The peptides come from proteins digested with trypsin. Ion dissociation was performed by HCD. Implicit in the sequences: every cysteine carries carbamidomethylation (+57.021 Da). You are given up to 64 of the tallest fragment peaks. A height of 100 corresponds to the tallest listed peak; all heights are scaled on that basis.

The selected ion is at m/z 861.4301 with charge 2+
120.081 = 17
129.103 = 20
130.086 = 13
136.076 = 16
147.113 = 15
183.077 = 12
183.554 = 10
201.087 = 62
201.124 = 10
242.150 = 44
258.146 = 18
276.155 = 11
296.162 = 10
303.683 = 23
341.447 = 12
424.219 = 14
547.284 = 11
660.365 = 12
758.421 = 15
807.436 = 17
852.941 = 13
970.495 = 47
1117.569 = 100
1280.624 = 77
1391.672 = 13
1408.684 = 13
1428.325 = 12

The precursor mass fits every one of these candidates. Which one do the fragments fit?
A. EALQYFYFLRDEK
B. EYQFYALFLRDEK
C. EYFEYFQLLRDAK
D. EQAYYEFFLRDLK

Pick A, EALQYFYFLRDEK.

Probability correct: 99%
Interpreted peaks: imm F (120.081), y1-H2O (129.103), y1-NH3 (130.086), imm Y (136.076), y1 (147.113), b2-H2O (183.077), b2 (201.087), internal LQ (242.150), y2-H2O (258.146), y2 (276.155), b3-H2O (296.162), b4-H2O (424.219), y4 (547.284), y5 (660.365), y6 (807.436), y7 (970.495), y8 (1117.569), y9 (1280.624), y10-NH3 (1391.672), y10 (1408.684)